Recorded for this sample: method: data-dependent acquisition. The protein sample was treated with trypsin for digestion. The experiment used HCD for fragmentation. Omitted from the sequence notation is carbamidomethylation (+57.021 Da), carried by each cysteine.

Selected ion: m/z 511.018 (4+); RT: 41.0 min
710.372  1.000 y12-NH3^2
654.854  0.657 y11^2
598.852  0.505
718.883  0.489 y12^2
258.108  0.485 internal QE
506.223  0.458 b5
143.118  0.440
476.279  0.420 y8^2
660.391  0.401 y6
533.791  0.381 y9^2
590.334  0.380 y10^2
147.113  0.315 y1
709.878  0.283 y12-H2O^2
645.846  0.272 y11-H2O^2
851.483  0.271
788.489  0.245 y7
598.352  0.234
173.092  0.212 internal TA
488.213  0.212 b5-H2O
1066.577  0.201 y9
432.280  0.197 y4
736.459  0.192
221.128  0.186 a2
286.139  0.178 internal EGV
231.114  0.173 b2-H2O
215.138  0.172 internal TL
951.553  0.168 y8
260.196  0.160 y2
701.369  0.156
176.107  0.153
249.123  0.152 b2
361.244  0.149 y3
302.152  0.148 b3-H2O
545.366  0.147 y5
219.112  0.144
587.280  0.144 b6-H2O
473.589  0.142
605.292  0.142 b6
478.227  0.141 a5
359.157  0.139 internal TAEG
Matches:
1. FTAEGVQEIDYKDIATLK | 0.99
Modifications: none
Calculated monoisotopic mass: 2040.0415 Da
Backbone bonds with an ion: 14 of 17